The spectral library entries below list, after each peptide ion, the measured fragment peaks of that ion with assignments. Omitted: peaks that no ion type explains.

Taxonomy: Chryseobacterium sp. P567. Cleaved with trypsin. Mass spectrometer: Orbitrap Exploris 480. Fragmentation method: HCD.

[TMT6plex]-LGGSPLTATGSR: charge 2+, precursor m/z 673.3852
112.087 / 8 [Imm-R-NH3]
158.092 / 12 [y1-NH3]
175.119 / 33 [y1]
230.170 / 100 [cleaved tag]
245.124 / 10 [y2-NH3]
302.146 / 13 [y3-NH3]
312.190 / 7 [internal PLT]
315.259 / 32 [a1]
319.173 / 6 [y3]
343.254 / 35 [b1]
400.275 / 12 [b2]
403.193 / 11 [y4-NH3]
420.221 / 6 [y4]
457.297 / 11 [b3]
491.257 / 7 [y5]
516.334 / 17 [a4]
526.319 / 5 [b4-H2O]
544.329 / 48 [b4]
592.305 / 8 [y6]
664.380 / 38 [precursor-H2O²⁺]
726.469 / 10 [a6]
754.466 / 30 [b6]
802.440 / 28 [y8]
827.519 / 5 [a7]
837.501 / 8 [b7-H2O]
855.513 / 24 [b7]
889.473 / 7 [y9]
926.549 / 20 [b8]
946.493 / 16 [y10]
985.506 / 5 [y11-H2O]
1003.515 / 91 [y11]
1027.599 / 11 [b9]
1084.619 / 7 [b10]
Confidence in the match: 0.99

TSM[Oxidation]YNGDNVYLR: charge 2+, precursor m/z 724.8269
136.076 / 24 [Imm-Y]
158.092 / 4 [y1-NH3]
161.092 / 17 [a2]
171.076 / 11 [b2-H2O]
175.119 / 48 [y1]
189.087 / 13 [b2]
235.074 / 17 [internal SM[Oxidation]]
249.159 / 4 [internal YL-CO]
271.176 / 5 [y2-NH3]
272.124 / 5 [b3-CH4SO]
277.155 / 3 [internal YL]
283.111 / 25 [internal M[Oxidation]Y-CO]
287.098 / 4 [internal NGD]
288.203 / 16 [y2]
311.106 / 7 [internal M[Oxidation]Y]
318.111 / 12 [b3-H2O]
336.122 / 14 [b3]
386.167 / 3 [internal GDNV]
401.141 / 4 [internal NGDN]
425.148 / 4 [internal M[Oxidation]YN]
434.240 / 9 [y3-NH3]
451.266 / 37 [y3]
549.231 / 3 [b5-CH4SO]
550.334 / 12 [y4]
647.352 / 6 [y5-NH3]
664.377 / 64 [y5]
779.403 / 18 [y6]
819.396 / 4 [y7-NH3]
836.424 / 79 [y7]
933.441 / 22 [y8-NH3]
950.467 / 90 [y8]
1095.517 / 4 [y9-H2O]
1096.505 / 20 [y9-NH3]
1113.531 / 100 [y9]
1196.566 / 13 [y10-CH4SO]
Confidence in the match: 0.99

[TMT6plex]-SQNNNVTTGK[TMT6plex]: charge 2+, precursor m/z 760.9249
230.170 / 96 [cleaved tag]
317.203 / 22 [b1]
376.276 / 23 [y1]
433.297 / 30 [y2]
445.262 / 13 [b2]
534.344 / 28 [y3]
559.306 / 15 [b3]
635.392 / 53 [y4]
645.351 / 5 [a4]
673.348 / 13 [b4]
734.461 / 21 [y5]
751.921 / 19 [precursor-H2O²⁺]
752.413 / 100 [precursor-NH3²⁺]
770.359 / 8 [b5-NH3]
787.388 / 28 [b5]
848.499 / 11 [y6]
858.462 / 19 [a6]
886.456 / 27 [b6]
962.549 / 12 [y7]
987.506 / 11 [b7]
1076.592 / 13 [y8]
1088.561 / 15 [b8]
1204.652 / 6 [y9]
Confidence in the match: 0.99

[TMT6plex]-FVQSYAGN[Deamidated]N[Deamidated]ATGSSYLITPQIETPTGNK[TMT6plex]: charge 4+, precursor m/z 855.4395
120.081 / 9 [Imm-F]
136.075 / 62 [Imm-Y]
171.113 / 8 [internal TP-CO]
197.129 / 5 [internal IT-H2O]
198.123 / 7 [internal PQ-CO]
199.108 / 10 [internal TP]
215.139 / 10 [internal IT]
223.108 / 9 [internal SY-CO]
226.118 / 48 [internal PQ]
230.170 / 32 [cleaved tag]
251.103 / 6 [internal SY]
288.082 / 10 [internal GN[Deamidated]N[Deamidated]]
327.166 / 6 [internal TPQ]
339.203 / 15 [internal PQI]
359.119 / 11 [internal AGN[Deamidated]N[Deamidated]]
373.224 / 32 [y5²⁺]
376.275 / 31 [y1]
377.238 / 7 [b1]
440.250 / 9 [internal ITPQ]
468.244 / 15 [internal PQIE]
476.305 / 11 [b2]
490.318 / 10 [y2]
547.339 / 29 [y3]
569.292 / 13 [internal PQIET]
604.365 / 25 [b3]
648.388 / 18 [y4]
657.367 / 16 [y10²⁺]
673.388 / 17 [b4-H2O]
691.397 / 35 [b4]
727.434 / 6 [y5-H2O]
745.439 / 100 [y5]
836.447 / 10 [b5-H2O]
846.489 / 31 [y6]
925.496 / 50 [b6]
957.514 / 9 [y7-H2O]
975.528 / 21 [y7]
982.514 / 18 [b7]
1088.615 / 11 [y8]
1097.545 / 15 [b8]
1212.574 / 15 [b9]
1283.615 / 12 [b10]
1313.725 / 24 [y10]
1414.768 / 6 [y11]
Confidence in the match: 0.99